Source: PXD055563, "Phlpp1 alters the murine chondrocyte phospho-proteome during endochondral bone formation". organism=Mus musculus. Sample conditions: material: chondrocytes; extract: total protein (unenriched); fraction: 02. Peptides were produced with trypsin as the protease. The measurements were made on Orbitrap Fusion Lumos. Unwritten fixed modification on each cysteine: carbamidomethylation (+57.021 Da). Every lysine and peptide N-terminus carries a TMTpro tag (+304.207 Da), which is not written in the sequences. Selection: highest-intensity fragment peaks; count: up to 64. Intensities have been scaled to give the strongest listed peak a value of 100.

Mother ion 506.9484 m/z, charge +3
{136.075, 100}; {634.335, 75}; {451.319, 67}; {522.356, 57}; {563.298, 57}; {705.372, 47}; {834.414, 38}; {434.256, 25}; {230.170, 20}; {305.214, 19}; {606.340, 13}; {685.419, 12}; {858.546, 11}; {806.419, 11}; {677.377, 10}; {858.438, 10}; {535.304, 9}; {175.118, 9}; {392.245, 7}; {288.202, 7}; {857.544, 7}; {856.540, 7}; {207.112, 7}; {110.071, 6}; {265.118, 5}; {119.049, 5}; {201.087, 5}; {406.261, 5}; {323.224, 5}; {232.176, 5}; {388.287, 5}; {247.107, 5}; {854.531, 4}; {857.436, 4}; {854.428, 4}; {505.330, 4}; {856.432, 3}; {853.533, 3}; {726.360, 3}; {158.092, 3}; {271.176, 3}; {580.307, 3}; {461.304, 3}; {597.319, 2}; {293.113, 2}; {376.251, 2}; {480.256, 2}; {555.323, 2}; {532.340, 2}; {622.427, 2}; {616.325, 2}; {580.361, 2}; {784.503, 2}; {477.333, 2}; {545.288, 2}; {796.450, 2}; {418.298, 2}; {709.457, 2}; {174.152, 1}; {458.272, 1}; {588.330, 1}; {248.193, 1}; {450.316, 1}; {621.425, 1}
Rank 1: EEAAEYAK
Chance of being right: 99%
Modifications: only the fixed ones
Chemical formula: C55[13C]14H109N11[15N]4O22
Monoisotopic mass: 1517.8223 Da
Mass error: +0.7 ppm
Backbone bonds with an ion: 7 of 7
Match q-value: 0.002
Species: Mus musculus
Order not shown by the fragments: none
Peak labels:
{136.075, 100} (immonium Y); {634.335, 75} (b3); {451.319, 67} (y1); {522.356, 57} (y2); {563.298, 57} (b2); {705.372, 47} (b4); {834.414, 38} (b5); {434.256, 25} (b1); {230.170, 20} (?); {305.214, 19} (whole tag); {606.340, 13} (a3); {685.419, 12} (y3); {858.546, 11} (?); {806.419, 11} (a5); {677.377, 10} (a4); {858.438, 10} (?); {535.304, 9} (a2); {175.118, 9} (?); {392.245, 7} (?); {288.202, 7} (?); {857.544, 7} (?); {856.540, 7} (?); {207.112, 7} (?); {110.071, 6} (?); {265.118, 5} (internal EY-CO); {119.049, 5} (?); {201.087, 5} (internal EA); {406.261, 5} (a1); {323.224, 5} (?); {232.176, 5} (?); {388.287, 5} (?); {247.107, 5} (?); {854.531, 4} (?); {857.436, 4} (?); {854.428, 4} (?); {505.330, 4} (y2-NH3); {856.432, 3} (?); {853.533, 3} (?); {726.360, 3} (?); {158.092, 3} (?); {271.176, 3} (?); {580.307, 3} (?); {461.304, 3} (?); {597.319, 2} (?); {293.113, 2} (internal EY); {376.251, 2} (?); {480.256, 2} (?); {555.323, 2} (?); {532.340, 2} (?); {622.427, 2} (?); {616.325, 2} (b3-H2O); {580.361, 2} (?); {784.503, 2} (?); {477.333, 2} (?); {545.288, 2} (b2-H2O); {796.450, 2} (y4-H2O); {418.298, 2} (?); {709.457, 2} (?); {174.152, 1} (?); {458.272, 1} (?); {588.330, 1} (?); {248.193, 1} (?); {450.316, 1} (?); {621.425, 1} (?)